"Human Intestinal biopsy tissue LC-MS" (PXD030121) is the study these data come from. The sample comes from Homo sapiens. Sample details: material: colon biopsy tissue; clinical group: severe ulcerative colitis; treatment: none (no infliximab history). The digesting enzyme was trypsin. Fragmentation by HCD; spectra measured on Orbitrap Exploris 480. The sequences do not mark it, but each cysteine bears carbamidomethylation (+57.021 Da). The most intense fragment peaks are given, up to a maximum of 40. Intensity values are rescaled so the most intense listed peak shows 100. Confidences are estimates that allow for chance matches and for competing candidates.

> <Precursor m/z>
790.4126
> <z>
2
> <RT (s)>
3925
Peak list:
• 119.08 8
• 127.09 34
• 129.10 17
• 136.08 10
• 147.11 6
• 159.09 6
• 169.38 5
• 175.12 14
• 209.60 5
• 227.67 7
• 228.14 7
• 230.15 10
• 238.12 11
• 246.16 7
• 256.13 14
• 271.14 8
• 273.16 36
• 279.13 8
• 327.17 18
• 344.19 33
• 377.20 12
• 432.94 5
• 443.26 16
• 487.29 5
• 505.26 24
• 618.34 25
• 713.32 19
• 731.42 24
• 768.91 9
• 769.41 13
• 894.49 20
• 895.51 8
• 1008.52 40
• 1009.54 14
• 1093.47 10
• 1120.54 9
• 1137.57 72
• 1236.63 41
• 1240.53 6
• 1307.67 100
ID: TK[+43.0058]AVENYLIQMAR
Est. probability: 85%
Mods: carbamylation on K2 | Monoisotopic mass: 1578.8188 Da | Explained intensity: 70% | Cleavages seen: 11 of 12 | Protein match: Programmed cell death protein 5 (PDCD5, O14737) | Protein positions: 67-79 | Protein's organism: Homo sapiens | Neutral mass: 1578.811 Da | Residues the ladder does not order: T1-K2
Peak annotations: 175.12 [y1]; 246.16 [y2]; 377.20 [y3]; 505.26 [y4]; 618.34 [y5]; 731.42 [y6]; 894.49 [y7]; 1008.52 [y8]; 1137.57 [y9]; 1236.63 [y10]; 1307.67 [y11]; 273.16 [b2]; 344.19 [b3]; 443.26 [b4]; 1120.54 [y9-NH3]; 256.13 [b2-NH3]; 327.17 [b3-NH3]; 136.08 [imm(Y)]